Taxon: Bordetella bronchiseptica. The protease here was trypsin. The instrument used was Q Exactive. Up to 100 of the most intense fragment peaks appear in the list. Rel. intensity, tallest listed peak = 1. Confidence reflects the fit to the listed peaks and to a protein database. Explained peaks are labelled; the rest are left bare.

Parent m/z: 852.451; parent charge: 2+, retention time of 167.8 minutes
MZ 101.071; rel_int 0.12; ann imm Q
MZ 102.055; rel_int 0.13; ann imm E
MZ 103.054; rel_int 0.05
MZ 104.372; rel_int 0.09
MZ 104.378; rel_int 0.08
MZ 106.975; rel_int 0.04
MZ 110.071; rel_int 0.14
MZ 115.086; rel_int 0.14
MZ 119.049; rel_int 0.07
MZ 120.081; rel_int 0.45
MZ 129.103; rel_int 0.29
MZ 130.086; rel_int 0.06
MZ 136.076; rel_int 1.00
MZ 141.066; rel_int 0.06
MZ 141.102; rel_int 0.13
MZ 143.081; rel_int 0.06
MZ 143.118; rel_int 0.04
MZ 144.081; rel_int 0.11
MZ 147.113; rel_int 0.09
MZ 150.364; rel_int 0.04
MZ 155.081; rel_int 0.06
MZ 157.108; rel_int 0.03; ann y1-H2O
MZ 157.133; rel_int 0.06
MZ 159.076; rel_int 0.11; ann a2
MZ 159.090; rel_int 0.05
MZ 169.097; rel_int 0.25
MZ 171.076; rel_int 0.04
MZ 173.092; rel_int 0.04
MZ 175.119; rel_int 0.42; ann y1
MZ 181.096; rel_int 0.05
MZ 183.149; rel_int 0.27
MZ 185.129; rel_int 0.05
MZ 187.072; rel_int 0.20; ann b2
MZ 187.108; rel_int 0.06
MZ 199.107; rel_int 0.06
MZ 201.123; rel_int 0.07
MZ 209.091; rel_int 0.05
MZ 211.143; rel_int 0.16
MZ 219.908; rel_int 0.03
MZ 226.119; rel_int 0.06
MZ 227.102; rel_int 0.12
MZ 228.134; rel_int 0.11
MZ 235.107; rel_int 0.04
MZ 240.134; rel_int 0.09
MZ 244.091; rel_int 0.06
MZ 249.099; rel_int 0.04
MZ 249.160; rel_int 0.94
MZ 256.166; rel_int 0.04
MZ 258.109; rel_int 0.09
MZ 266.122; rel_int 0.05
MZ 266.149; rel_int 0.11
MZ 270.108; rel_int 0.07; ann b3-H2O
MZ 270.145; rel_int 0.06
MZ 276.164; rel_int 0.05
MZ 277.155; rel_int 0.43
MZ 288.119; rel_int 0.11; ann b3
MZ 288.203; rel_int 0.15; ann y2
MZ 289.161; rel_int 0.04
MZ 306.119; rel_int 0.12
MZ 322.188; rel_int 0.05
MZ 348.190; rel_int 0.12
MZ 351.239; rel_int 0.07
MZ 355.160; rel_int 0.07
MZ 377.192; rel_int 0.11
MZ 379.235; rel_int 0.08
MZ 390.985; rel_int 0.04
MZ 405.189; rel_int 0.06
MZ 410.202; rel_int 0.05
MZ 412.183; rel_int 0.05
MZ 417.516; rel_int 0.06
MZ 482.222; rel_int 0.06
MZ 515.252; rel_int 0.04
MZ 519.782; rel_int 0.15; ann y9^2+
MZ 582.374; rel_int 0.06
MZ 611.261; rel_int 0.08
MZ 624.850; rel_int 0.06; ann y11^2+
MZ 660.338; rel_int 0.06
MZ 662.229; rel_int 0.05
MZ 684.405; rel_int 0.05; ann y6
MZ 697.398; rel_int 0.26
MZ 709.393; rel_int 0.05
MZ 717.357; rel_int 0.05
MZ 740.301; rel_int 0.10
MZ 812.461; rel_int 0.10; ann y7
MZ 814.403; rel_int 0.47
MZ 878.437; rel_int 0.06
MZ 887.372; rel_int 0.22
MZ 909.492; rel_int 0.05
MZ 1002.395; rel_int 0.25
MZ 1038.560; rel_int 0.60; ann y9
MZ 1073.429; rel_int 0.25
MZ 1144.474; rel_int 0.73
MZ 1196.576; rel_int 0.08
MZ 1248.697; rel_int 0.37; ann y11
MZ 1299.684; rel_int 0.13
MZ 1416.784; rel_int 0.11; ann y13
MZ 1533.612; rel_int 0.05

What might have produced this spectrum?
GETPAPLPEQGPLEIR
Estimated probability: 99%